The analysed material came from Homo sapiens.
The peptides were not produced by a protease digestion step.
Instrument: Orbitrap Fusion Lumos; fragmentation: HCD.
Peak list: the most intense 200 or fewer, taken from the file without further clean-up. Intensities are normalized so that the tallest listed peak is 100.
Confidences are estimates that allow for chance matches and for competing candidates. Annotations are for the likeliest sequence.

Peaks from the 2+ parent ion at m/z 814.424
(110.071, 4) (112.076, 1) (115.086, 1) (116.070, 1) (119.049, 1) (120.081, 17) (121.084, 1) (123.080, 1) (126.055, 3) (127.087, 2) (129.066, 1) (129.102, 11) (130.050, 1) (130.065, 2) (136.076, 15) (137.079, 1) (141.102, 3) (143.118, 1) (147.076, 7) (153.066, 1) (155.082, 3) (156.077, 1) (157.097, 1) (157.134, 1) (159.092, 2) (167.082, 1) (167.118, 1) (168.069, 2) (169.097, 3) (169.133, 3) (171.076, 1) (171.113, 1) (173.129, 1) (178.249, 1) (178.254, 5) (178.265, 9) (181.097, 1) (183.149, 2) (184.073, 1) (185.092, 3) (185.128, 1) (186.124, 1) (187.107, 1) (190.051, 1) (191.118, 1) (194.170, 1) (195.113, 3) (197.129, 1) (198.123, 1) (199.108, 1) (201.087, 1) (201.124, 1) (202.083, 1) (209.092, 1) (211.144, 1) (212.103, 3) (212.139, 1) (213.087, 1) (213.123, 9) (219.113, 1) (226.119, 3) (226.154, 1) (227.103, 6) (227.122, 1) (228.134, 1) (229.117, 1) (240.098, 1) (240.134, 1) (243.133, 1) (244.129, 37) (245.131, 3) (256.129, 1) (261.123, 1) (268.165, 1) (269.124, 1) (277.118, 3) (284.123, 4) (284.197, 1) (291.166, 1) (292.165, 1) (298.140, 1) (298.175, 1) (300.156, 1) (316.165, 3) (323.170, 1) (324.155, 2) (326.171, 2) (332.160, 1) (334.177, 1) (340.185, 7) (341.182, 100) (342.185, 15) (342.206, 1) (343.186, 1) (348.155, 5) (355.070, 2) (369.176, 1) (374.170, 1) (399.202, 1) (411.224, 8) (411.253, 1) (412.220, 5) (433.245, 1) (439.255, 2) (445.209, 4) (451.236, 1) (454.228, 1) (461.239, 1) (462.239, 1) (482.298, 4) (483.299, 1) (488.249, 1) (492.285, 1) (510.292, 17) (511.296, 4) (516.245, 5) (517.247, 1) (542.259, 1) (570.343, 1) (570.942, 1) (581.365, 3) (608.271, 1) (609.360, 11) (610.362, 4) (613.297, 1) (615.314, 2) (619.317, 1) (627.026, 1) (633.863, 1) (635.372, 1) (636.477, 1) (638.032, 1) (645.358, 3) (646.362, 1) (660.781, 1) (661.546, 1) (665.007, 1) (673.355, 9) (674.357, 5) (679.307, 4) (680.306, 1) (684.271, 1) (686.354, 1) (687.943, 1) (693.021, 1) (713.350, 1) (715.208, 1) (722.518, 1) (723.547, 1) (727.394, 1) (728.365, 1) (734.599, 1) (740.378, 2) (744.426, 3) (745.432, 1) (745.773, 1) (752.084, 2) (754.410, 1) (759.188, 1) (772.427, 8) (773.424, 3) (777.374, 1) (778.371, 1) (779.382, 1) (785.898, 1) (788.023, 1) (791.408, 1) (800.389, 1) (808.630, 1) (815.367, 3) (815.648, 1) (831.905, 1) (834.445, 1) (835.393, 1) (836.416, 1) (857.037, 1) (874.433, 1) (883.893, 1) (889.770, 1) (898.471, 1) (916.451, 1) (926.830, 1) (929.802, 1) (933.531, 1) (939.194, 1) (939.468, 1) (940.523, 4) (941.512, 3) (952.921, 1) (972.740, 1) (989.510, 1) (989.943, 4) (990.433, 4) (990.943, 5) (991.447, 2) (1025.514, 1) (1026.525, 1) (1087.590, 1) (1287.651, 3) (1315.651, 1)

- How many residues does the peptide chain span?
  15 residues.

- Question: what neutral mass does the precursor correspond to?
  It is 1626.833 Da, since (m/z − 1.00728) × 2 gives that value.

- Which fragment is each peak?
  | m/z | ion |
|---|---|
| 147.076 | y1 +Q |
| 244.129 | y2 +P |
| 341.182 | y3 +P |
| 412.220 | y4 +A |
| 197.129 | b2 +VP |
| 326.171 | b3 +E |
| 439.255 | b4 +I |
| 510.292 | b5 +A |
| 609.360 | b6 +V |
| 772.427 | b7 +Y |
| 1087.590 | b10 +PAF |
| 1287.651 | b12 +EA |
| 129.066 | y1-H2O |
| 130.050 | y1-NH3 |
| 226.119 | y2-H2O |
| 227.103 | y2-NH3 |
| 323.170 | y3-H2O |
| 324.155 | y3-NH3 |
| 492.285 | b5-H2O |
| 754.410 | b7-H2O |
| 169.133 | a2 |
| 298.175 | a3 |
| 482.298 | a5 |
| 581.365 | a6 |
| 744.426 | a7 |
| 141.102 | int(PA-CO) |
| 143.118 | int(AV-CO) |
| 157.134 | int(IA-CO) |
| 167.118 | int(PP-CO) |
| 169.097 | int(PA) |
| 171.113 | int(AV) |
| 185.128 | int(IA) |
| 191.118 | int(AF-CO) |
| 195.113 | int(PP) |
| 201.087 | int(EA) |
| 219.113 | int(AF) |
| 243.133 | int(EI) |
| 261.123 | int(YP) |
| 277.118 | int(FE) |
| 284.197 | int(IAV) |
| 298.140 | int(EAP) |
| 316.165 | int(PAF) |
| 332.160 | int(YPA) |
| 334.177 | int(AVY) |
| 340.185 | int(PEI) |
| 348.155 | int(AFE) |
| 411.224 | int(PEIA) |
| 445.209 | int(PAFE) |
| 516.245 | int(PAFEA) |
| 613.297 | int(PAFEAP) |
| 673.355 | int(PEIAVY) |
| 120.081 | imm(F) |
| 136.076 | imm(Y) |
| 121.084 | imm(F) 13C |
| 137.079 | imm(Y) 13C |
| 227.122 | y2-H2O 13C |
| 245.131 | y2 13C |
| 342.185 | y3 13C |
| 343.186 | y3 13C2 |
| 483.299 | a5 13C |
| 511.296 | b5 13C |
| 517.247 | int(PAFEA) 13C |
| 610.362 | b6 13C |
| 674.357 | int(PEIAVY) 13C |
| 745.432 | a7 13C |
| 773.424 | b7 13C |

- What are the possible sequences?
  VPEIAVYPAFEAPPQ (confidence 99%)